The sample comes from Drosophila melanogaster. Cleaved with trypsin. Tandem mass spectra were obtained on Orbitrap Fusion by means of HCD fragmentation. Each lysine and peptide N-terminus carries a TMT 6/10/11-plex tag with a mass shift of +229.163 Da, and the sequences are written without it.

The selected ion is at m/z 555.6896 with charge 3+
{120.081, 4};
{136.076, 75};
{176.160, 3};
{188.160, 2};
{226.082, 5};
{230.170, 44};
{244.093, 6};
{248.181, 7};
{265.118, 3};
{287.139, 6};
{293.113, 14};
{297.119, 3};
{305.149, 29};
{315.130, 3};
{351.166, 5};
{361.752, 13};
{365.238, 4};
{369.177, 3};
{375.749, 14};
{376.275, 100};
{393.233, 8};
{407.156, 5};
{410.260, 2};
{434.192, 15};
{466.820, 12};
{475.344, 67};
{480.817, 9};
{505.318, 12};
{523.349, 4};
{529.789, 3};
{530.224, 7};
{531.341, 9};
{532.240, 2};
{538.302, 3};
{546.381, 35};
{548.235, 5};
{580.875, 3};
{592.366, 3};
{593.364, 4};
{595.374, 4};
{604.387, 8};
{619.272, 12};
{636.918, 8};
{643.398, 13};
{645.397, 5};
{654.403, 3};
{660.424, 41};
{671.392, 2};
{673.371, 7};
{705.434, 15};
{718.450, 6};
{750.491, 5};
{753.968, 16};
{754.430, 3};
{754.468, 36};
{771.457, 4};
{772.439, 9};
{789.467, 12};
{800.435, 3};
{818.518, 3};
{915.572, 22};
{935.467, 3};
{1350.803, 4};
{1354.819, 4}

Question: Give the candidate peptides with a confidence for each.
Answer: YKPITVEK
P(correct): 0.99
Lower-ranked matches: none

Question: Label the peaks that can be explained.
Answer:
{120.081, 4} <n/a>;
{136.076, 75} <Imm-Y>;
{176.160, 3} <n/a>;
{188.160, 2} <n/a>;
{226.082, 5} <n/a>;
{230.170, 44} <intact tag>;
{244.093, 6} <n/a>;
{248.181, 7} <n/a>;
{265.118, 3} <n/a>;
{287.139, 6} <n/a>;
{293.113, 14} <n/a>;
{297.119, 3} <n/a>;
{305.149, 29} <n/a>;
{315.130, 3} <n/a>;
{351.166, 5} <n/a>;
{361.752, 13} <n/a>;
{365.238, 4} <a(1)>;
{369.177, 3} <n/a>;
{375.749, 14} <b(2) 2+>;
{376.275, 100} <y(1)>;
{393.233, 8} <b(1)>;
{407.156, 5} <n/a>;
{410.260, 2} <n/a>;
{434.192, 15} <n/a>;
{466.820, 12} <n/a>;
{475.344, 67} <n/a>;
{480.817, 9} <b(4) 2+>;
{505.318, 12} <y(2)>;
{523.349, 4} <n/a>;
{529.789, 3} <n/a>;
{530.224, 7} <n/a>;
{531.341, 9} <b(5) 2+>;
{532.240, 2} <n/a>;
{538.302, 3} <n/a>;
{546.381, 35} <n/a>;
{548.235, 5} <n/a>;
{580.875, 3} <b(6) 2+>;
{592.366, 3} <n/a>;
{593.364, 4} <n/a>;
{595.374, 4} <n/a>;
{604.387, 8} <y(3)>;
{619.272, 12} <n/a>;
{636.918, 8} <y(7) 2+>;
{643.398, 13} <n/a>;
{645.397, 5} <b(7) 2+>;
{654.403, 3} <n/a>;
{660.424, 41} <n/a>;
{671.392, 2} <n/a>;
{673.371, 7} <n/a>;
{705.434, 15} <y(4)>;
{718.450, 6} <n/a>;
{750.491, 5} <b(2)>;
{753.968, 16} <n/a>;
{754.430, 3} <n/a>;
{754.468, 36} <n/a>;
{771.457, 4} <n/a>;
{772.439, 9} <n/a>;
{789.467, 12} <n/a>;
{800.435, 3} <n/a>;
{818.518, 3} <y(5)>;
{915.572, 22} <y(6)>;
{935.467, 3} <n/a>;
{1350.803, 4} <n/a>;
{1354.819, 4} <n/a>

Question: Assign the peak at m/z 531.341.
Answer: For m/z 531.341, the assignment is b(5) 2+: the first 5 residues (YKPIT), charge 2+.

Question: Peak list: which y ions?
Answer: y1, y2, y3, y4, y5, y6 and y7.